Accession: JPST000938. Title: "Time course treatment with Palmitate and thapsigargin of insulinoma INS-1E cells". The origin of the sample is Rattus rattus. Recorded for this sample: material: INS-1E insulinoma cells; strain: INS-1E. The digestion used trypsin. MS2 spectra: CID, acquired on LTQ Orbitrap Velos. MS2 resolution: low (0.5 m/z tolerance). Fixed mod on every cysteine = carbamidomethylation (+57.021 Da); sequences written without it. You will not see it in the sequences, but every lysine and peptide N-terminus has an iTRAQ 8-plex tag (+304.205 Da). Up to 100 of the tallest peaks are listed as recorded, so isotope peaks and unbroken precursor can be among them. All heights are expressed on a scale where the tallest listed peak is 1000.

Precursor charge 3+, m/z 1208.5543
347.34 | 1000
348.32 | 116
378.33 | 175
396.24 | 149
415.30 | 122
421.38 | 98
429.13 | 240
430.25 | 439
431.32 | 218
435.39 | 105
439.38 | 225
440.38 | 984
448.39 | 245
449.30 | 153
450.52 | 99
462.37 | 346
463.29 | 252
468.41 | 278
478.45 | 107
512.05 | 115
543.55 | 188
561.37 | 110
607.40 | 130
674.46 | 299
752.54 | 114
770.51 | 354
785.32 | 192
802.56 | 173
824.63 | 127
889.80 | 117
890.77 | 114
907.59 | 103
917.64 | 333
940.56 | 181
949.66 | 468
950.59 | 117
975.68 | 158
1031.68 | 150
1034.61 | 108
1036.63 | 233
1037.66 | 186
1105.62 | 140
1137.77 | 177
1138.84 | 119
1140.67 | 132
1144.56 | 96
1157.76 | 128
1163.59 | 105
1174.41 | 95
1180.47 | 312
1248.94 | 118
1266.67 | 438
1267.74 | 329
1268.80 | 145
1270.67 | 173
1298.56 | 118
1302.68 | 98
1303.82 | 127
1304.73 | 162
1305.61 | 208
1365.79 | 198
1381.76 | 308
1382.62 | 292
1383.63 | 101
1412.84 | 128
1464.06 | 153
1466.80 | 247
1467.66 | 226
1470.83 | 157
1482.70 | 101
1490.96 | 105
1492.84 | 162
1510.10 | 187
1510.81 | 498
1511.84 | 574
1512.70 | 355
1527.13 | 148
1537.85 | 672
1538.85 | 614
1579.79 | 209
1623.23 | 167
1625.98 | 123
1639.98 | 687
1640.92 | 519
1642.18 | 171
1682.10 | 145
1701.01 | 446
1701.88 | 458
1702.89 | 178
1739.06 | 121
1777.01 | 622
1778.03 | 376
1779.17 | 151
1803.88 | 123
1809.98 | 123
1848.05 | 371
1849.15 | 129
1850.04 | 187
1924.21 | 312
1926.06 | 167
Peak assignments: y3 +TAR (347.34), y4 +D (462.37), y5 +V (561.37), y6 +L (674.46), y7 +Q (802.56), y8 +F (949.66), y9 +S (1036.63), y10 +T (1137.77), y11 +E (1266.67), y12 +D (1381.76), y13 +E (1510.81), y15 +HE (1777.01), b1 +Y (468.41), b4 +SSQ (770.51), b5 +F (917.64), b7 +GG (1031.68), b10 +GSQ (1303.82), b11 +Y (1466.80), b12 +A (1537.85), b13 +Y (1701.01), b14 +F (1848.05), y13-H2O (1492.84), b4-H2O (752.54), b9-H2O (1157.76), a1 (440.38), y8 isotope (950.59), y9 isotope (1037.66), y10 isotope (1138.84), y11 isotope (1267.74), y12 isotope (1382.62), b11 isotope (1467.66), y13 isotope (1511.84), b12 isotope (1538.85), b13 isotope (1701.88), y15 isotope (1778.03), b14 isotope (1849.15)
Best candidate: YSSQFGGGSQYAYFHEEDETSFQLVDTAR [99%]
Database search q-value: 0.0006 | Measured neutral mass: 3622.641 Da | Residues whose order the peaks leave open: S2-Q4, G8-Q10, H15-E16, T27-R29